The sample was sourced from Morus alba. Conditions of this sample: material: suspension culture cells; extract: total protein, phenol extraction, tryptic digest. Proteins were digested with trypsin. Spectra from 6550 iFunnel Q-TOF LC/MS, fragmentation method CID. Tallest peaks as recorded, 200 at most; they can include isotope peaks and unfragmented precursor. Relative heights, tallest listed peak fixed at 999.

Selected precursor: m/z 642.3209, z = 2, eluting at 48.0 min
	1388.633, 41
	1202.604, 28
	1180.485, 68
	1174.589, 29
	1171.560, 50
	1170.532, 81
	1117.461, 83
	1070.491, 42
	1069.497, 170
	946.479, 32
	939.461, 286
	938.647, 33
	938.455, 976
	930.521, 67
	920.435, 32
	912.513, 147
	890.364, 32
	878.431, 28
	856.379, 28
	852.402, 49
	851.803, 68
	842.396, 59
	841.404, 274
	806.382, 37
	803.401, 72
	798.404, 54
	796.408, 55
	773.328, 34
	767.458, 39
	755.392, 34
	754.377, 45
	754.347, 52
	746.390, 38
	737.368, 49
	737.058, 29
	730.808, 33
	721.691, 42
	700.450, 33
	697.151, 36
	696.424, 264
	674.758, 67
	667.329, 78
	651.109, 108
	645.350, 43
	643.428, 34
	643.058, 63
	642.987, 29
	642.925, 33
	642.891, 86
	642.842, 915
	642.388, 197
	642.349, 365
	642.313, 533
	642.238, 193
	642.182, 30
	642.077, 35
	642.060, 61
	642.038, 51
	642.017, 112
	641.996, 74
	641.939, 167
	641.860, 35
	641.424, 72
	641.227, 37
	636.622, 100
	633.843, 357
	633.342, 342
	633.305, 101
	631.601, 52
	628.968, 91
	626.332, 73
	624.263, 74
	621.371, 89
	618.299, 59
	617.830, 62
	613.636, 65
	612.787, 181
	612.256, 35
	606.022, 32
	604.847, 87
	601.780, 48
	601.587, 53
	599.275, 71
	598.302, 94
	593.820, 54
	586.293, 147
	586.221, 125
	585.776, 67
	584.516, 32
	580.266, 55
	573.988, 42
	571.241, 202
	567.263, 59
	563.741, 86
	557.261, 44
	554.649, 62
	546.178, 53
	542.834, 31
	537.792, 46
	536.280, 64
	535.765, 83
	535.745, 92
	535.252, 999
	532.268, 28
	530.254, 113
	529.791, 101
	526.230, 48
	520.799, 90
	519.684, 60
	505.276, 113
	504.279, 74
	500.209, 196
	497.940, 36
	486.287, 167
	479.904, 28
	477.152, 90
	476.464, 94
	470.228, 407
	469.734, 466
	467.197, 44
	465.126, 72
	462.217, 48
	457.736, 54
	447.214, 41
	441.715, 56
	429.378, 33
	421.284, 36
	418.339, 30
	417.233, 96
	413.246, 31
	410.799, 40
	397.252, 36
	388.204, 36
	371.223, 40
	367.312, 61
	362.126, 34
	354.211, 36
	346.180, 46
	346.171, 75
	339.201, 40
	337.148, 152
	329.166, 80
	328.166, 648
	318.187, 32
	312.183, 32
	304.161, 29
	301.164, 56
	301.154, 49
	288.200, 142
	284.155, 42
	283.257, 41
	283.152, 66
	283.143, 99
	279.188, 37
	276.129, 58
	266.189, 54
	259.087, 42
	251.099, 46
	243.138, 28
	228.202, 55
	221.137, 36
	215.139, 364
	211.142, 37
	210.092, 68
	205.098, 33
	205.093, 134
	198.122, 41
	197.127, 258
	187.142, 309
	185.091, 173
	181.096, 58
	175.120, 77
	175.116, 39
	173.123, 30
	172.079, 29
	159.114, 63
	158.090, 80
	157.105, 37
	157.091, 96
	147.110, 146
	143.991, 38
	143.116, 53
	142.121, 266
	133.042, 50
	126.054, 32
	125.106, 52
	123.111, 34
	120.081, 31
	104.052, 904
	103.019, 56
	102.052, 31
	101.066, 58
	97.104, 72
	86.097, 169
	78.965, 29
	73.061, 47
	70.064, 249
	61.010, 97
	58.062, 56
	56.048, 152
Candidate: LTMPSSYSIER [99%]
PTMs: none; Chemical formula: C55H90N14O19S; Calculated mass: 1282.6227 Da; Precursor mass error: +3.5 ppm; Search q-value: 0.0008; Precursor neutral mass: 1282.627 Da
Annotated peaks: imm P 70.06 | imm L/I 86.10 | imm M 104.05 | y1-NH3 158.09 | y1 175.12 | int. PS 185.09 | a2 187.14 | b2-H2O 197.13 | b2 215.14 | y2 304.16 | a3 318.19 | b3-H2O 328.17 | b3-H2O 13C 329.17 | b3 346.18 | y8++ 469.73 | y4 504.28 | b5 530.25 | y9++ 535.25 | y10++ 585.78 | b6-H2O 599.28 | prec-H2O++ 633.31 | y5 667.33 | y6 754.38 | y7 841.40 | y8-H2O 920.44 | y8 938.46 | y8 13C 939.46 | y9 1069.50 | y9 13C 1070.49 | y10 1170.53